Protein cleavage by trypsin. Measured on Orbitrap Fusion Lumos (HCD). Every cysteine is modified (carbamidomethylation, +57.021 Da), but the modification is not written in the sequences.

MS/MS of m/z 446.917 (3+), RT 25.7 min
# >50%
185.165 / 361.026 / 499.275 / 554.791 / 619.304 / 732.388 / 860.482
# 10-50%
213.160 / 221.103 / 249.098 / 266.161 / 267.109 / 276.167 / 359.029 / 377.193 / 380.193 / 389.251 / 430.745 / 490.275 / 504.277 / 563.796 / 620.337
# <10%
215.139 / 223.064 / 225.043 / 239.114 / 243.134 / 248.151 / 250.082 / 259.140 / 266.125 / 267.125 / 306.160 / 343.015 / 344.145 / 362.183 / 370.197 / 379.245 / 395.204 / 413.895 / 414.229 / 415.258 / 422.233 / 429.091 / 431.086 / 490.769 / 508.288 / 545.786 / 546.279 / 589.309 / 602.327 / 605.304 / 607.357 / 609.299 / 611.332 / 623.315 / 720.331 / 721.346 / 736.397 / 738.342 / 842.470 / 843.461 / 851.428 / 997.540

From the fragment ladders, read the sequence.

Precursor at m/z 446.917 and 3+, hence neutral mass 1337.729 Da.

y ions read from the C-terminal end; the starting point is water plus a proton (19.018):
y2 276.167: +257.149 = a gap that fits E + K, or R + T (order open)
y3 389.251: +113.084 = L/I
y4 504.277: +115.026 = D
y5 619.304: +115.027 = D
y6 732.388: +113.084 = L/I
y7 860.482: +128.094 = K
y8 997.540: +137.058 = H
Step from the last y ion to MH+: 341.20 = an unassigned stretch

Take a proton (1.007) as the start and read the b series from the N-terminus:
b2 213.160: +212.153 = a gap that fits L/I + V (order open)
b 607.357: +394.197 = an unassigned stretch

From b 213.160, y 997.540 and the neutral mass: 129.04 = E

From these steps alone: (212.153 Da)EHKLDDL(257.149 Da). L is written for L/I.

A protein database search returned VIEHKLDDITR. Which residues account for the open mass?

212.153 = VI (calculated 212.152)
257.149 = TR (calculated 257.149)
The peptide's calculated mass is 1337.730 Da.

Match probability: 99%
Explained peaks: 185.165: a(2), 213.160: b(2), 215.139: int. IT, 239.114: int. EH-CO, 243.134: int. IE, 249.098: int. EH-H2O, 259.140: y(2)-NH3, 266.161: int. HK, 267.109: int. EH, 276.167: y(2), 344.145: int. LDD, 362.183: int. IEH-H2O, 377.193: int. EHK-H2O, 379.245: int. HKL, 380.193: int. IEH, 389.251: y(3), 395.204: int. EHK, 413.895: y(10)+++, 414.229: y(10)+++ iso1, 422.233: y(7)-NH3++, 430.745: y(7)++, 499.275: y(8)++, 504.277: y(4), 508.288: int. IEHK, 554.791: y(9)-H2O++, 563.796: y(9)++, 607.357: b(5), 611.332: y(10)-H2O++, 619.304: y(5), 620.337: y(10)++, 732.388: y(6), 842.470: y(7)-H2O, 843.461: y(7)-NH3, 860.482: y(7), 997.540: y(8)